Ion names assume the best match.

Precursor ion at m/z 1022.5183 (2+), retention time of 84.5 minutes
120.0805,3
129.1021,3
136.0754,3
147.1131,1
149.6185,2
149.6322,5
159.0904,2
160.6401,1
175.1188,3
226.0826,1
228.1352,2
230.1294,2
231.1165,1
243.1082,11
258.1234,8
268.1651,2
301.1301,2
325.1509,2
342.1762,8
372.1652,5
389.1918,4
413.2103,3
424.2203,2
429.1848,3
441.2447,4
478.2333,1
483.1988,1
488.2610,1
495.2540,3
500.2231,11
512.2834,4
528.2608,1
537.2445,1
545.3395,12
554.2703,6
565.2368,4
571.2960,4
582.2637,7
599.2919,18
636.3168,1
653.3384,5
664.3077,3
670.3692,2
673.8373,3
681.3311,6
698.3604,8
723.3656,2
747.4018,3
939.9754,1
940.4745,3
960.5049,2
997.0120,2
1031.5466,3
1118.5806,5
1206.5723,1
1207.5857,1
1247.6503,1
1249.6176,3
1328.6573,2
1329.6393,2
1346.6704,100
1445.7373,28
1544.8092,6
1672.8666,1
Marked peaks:
  175.1188 y1 +R
  545.3395 y5
  747.4018 y7 +SD
  960.5049 y9 +NV
  1031.5466 y10 +A
  1118.5806 y11 +S
  1249.6176 y12 +M
  1346.6704 y13 +P
  673.8373 y13^2+
  1445.7373 y14 +V
  723.3656 y14^2+
  1544.8092 y15 +V
  1672.8666 y16 +Q
  258.1234 b2 +AW
  372.1652 b3 +N
  500.2231 b4 +Q
  599.2919 b5 +V
  698.3604 b6 +V
  1328.6573 y13-18
  1329.6393 y13-17
  483.1988 b4-17
  582.2637 b5-17
  681.3311 b6-17
  230.1294 a2
  571.2960 a5
  670.3692 a6
  228.1352 int QV
  243.1082 int NQ
  301.1301 int WN
  342.1762 int NQV
  429.1848 int WNQ
  441.2447 int NQVV
  159.0904 imm W
Sequence: AWNQVVPMSANVSDGSILR
ID confidence: very high
PTMs: none
Molecular formula: C88H142N26O28S
Calculated monoisotopic mass: 2043.0208 Da
Bond coverage: 12 of 18
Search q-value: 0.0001
Residues whose order the peaks leave open: A1-W2, N11-V12, S13-D14, G15-L18

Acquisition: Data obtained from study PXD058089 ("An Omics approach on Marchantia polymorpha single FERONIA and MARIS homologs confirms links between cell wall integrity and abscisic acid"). The sample analysed here came from Marchantia polymorpha. Sample details: run type: fraction series; material: thallus with rhizoids; pooled conditions: Tak-1, Tak-2, Mpfer-1, Mpmri-1; extract: strong cation exchange fractionation; fraction: SCX fraction 7. Protein digestion was performed with trypsin. The measurements used Q Exactive Plus as the mass spectrometer and HCD for fragmentation.